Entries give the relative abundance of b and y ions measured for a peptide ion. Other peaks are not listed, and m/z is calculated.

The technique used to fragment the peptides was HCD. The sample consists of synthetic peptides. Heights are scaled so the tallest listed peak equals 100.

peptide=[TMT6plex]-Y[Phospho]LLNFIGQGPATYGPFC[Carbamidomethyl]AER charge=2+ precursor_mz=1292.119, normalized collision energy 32
175.12 / 58 "y1"
375.20 / 20 "y3"
473.20 / 85 "b1"
535.23 / 15 "y4"
586.28 / 84 "b2"
699.37 / 77 "b3"
779.35 / 25 "y6"
813.41 / 80 "b4"
836.37 / 57 "y7"
960.48 / 100 "b5"
999.44 / 21 "y8"
1073.56 / 67 "b6"
1130.58 / 22 "b7"
1258.64 / 47 "b8"
1268.57 / 28 "y11"
1315.66 / 17 "b9"
1325.59 / 61 "y12"
1510.67 / 41 "y14"
1623.76 / 14 "y15"

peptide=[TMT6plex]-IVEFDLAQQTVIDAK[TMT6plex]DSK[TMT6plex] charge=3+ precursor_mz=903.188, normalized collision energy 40
343.25 / 56 "b1"
376.28 / 14 "y1"
442.32 / 31 "b2"
463.31 / 55 "y2"
468.30 / 4 "y4²⁺"
503.82 / 42 "y5²⁺"
561.33 / 7 "y6²⁺"
571.37 / 42 "b3"
578.33 / 15 "y3"
617.87 / 6 "y7²⁺"
667.41 / 4 "y8²⁺"
717.93 / 5 "y9²⁺"
718.43 / 14 "b4"
781.96 / 3 "y10²⁺"
833.46 / 100 "b5"
845.99 / 3 "y11²⁺"
881.51 / 3 "y12²⁺"
935.59 / 7 "y4"
938.05 / 2 "y13²⁺"
946.54 / 34 "b6"
995.56 / 1 "y14²⁺"
1006.63 / 19 "y5"
1017.58 / 30 "b7"
1069.10 / 1 "y15²⁺"
1121.66 / 16 "y6"
1123.13 / 2 "b16²⁺"
1145.64 / 12 "b8"
1234.74 / 13 "y7"
1273.70 / 4 "b9"
1333.81 / 6 "y8"
1374.75 / 2 "b10"
1434.86 / 5 "y9"
1562.92 / 2 "y10"
1701.93 / 1 "b13"

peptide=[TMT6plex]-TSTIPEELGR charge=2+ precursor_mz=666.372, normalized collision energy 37
175.12 / 44 "y1"
232.14 / 11 "y2"
331.22 / 25 "b1"
345.22 / 51 "y3"
418.25 / 21 "b2"
474.27 / 35 "y4"
519.30 / 80 "b3"
603.31 / 3 "y5"
632.38 / 100 "b4"
700.36 / 58 "y6"
729.43 / 1 "b5"
813.45 / 14 "y7"
858.48 / 24 "b6"
914.49 / 10 "y8"
987.52 / 27 "b7"
1001.53 / 33 "y9"
1100.60 / 4 "b8"

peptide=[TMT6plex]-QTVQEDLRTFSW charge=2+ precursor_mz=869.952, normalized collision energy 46
205.10 / 25 "y1"
292.13 / 30 "y2"
358.23 / 100 "b1"
459.28 / 89 "b2"
558.34 / 58 "b3"
600.33 / 3 "b8²⁺"
686.40 / 43 "b4"
696.35 / 10 "y5"
809.43 / 92 "y6"
815.45 / 17 "b5"
924.46 / 8 "y7"
930.47 / 75 "b6"
1043.56 / 9 "b7"
1381.67 / 4 "y11"

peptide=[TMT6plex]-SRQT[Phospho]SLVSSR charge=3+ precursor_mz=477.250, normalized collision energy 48
175.12 / 100 "y1"
237.16 / 47 "b2²⁺"
262.15 / 14 "y2"
301.18 / 5 "b3²⁺"
317.20 / 20 "b1"
349.18 / 55 "y3"
448.25 / 56 "y4"
473.30 / 24 "b2"
561.34 / 23 "y5"
648.37 / 25 "y6"

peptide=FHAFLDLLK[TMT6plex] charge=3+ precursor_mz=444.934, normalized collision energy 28
245.18 / 8 "y2²⁺"
285.13 / 10 "b2"
356.17 / 9 "b3"
366.18 / 1 "b6²⁺"
376.28 / 100 "y1"
489.36 / 43 "y2"
503.24 / 7 "b4"
602.44 / 3 "y3"
616.32 / 5 "b5"
731.35 / 36 "b6"
844.44 / 19 "b7"

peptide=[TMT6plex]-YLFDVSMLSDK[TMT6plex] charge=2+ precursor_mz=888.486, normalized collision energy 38
376.28 / 100 "y1"
393.23 / 75 "b1"
491.30 / 13 "y2"
506.32 / 41 "b2"
578.33 / 25 "y3"
653.39 / 13 "b3"
691.42 / 13 "y4"
768.41 / 64 "b4"
822.46 / 8 "y5"
867.48 / 12 "b5"
909.49 / 15 "y6"
954.51 / 12 "b6"
1008.56 / 12 "y7"
1085.55 / 5 "b7"
1123.59 / 6 "y8"
1198.64 / 5 "b8"
1270.66 / 7 "y9"
1285.67 / 1 "b9"
1383.74 / 4 "y10"
1400.70 / 3 "b10"